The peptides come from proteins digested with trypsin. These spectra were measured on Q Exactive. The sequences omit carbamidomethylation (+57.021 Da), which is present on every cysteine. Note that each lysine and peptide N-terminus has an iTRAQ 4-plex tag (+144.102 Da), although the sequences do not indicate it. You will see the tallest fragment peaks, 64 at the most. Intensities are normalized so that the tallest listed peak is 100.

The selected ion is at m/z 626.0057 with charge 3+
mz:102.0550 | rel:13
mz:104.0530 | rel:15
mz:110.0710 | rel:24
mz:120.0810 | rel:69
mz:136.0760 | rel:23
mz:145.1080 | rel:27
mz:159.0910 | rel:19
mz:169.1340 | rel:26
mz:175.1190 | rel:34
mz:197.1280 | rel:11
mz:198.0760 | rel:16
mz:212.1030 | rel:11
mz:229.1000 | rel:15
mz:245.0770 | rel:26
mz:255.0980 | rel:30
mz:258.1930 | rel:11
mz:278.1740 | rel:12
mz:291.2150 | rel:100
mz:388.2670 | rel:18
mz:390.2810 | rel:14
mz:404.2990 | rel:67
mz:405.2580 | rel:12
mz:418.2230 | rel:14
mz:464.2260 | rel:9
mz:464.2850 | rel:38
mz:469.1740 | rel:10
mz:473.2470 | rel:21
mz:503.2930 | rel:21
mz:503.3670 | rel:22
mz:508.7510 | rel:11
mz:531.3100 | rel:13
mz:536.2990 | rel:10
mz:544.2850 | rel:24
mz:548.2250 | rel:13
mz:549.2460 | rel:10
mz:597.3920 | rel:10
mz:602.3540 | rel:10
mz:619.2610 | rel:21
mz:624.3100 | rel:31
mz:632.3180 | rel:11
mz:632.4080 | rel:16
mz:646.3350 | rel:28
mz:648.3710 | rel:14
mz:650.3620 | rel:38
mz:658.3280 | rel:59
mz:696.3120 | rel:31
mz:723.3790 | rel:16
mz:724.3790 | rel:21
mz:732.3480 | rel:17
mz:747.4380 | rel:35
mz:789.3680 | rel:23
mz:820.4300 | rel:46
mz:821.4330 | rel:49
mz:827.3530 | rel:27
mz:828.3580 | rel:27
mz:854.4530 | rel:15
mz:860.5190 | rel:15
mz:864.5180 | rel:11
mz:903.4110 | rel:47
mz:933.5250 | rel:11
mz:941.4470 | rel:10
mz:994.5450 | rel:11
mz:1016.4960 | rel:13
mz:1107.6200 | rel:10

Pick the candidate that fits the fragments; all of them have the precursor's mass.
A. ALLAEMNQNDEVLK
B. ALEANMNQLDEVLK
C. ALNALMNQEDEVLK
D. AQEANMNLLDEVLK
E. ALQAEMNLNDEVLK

D
The counts of b and y ions that match are 5 for A, 7 for B, 5 for C, 12 for D and 5 for E.

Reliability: secure, 99%
Peak annotations: 291.22 -> y1 | 404.30 -> y2 | 658.33 -> b5 | 903.41 -> b7 | 747.44 -> y5 | 145.11 -> tag ion | 544.29 -> b4 | 789.37 -> b6 | 503.37 -> y3 | 473.25 -> b3 | 632.41 -> y4 | 860.52 -> y6 | 104.05 -> M immonium | 1016.50 -> b8 | 102.06 -> E immonium